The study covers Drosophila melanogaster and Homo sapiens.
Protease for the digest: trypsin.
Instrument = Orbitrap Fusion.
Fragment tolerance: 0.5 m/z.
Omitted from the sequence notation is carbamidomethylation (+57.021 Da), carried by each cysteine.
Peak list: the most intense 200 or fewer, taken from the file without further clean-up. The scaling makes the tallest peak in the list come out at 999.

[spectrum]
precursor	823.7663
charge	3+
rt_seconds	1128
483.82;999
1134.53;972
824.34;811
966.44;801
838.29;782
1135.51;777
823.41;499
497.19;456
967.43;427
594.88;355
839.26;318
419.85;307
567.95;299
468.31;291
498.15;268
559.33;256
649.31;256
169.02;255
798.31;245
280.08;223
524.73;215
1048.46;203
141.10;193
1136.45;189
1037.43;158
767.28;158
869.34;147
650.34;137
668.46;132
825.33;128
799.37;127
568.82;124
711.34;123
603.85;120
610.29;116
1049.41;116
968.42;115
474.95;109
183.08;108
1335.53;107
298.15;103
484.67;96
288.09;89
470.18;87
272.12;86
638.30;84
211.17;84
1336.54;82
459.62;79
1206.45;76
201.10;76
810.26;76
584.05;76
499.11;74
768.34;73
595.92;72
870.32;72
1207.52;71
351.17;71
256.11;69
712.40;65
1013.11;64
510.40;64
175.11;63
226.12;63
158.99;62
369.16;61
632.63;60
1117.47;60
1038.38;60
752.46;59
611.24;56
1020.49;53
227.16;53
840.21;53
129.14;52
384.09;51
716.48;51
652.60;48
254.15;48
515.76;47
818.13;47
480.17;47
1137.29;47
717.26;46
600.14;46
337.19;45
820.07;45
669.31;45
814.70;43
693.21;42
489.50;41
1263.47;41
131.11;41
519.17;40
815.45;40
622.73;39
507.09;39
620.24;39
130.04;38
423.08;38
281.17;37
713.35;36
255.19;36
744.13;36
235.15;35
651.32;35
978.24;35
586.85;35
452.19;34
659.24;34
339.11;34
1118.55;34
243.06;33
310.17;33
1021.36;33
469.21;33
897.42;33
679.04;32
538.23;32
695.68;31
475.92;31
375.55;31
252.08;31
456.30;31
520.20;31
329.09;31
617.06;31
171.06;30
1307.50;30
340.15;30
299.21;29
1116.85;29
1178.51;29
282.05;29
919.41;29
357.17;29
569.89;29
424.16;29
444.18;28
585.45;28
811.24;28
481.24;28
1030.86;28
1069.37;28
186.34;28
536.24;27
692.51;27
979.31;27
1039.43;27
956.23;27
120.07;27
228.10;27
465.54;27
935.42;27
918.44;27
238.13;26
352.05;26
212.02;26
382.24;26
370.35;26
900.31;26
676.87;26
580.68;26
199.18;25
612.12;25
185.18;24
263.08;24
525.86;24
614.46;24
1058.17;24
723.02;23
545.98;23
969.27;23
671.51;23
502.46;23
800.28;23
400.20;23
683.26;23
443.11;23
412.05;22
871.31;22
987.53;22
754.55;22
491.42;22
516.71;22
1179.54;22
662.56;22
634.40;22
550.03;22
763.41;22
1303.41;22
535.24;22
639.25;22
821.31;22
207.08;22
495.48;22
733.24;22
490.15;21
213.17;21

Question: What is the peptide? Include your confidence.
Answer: RPQQQEAPLSAEPAPASTLPQPR (99%)

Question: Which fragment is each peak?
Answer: 175.11 (y1), 272.12 (y2), 497.19 (y4), 610.29 (y5), 711.34 (y6), 798.31 (y7), 869.34 (y8), 966.44 (y9), 483.82 (y9(2+)), 1037.43 (y10), 1134.53 (y11), 567.95 (y11(2+)), 638.30 (b5), 767.28 (b6), 838.29 (b7), 419.85 (b7(2+)), 935.42 (b8), 468.31 (b8(2+)), 1048.46 (b9), 524.73 (b9(2+)), 1206.45 (b11), 603.85 (b11(2+)), 1335.53 (b12), 668.46 (b12(2+)), 594.88 (b11-H2O(2+)), 226.12 (a2), 611.24 (y5+i), 639.25 (b5+i), 712.40 (y6+i), 768.34 (b6+i), 799.37 (y7+i), 839.26 (b7+i), 870.32 (y8+i), 967.43 (y9+i), 1038.38 (y10+i), 1049.41 (b9+i), 1207.52 (b11+i), 1336.54 (b12+i)

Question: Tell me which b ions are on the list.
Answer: b5, b6, b7, b8, b9, b11 and b12.

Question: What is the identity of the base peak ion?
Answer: The ion at m/z 483.82 is y9(2+), corresponding to the last 9 residues (PASTLPQPR), charge 2+.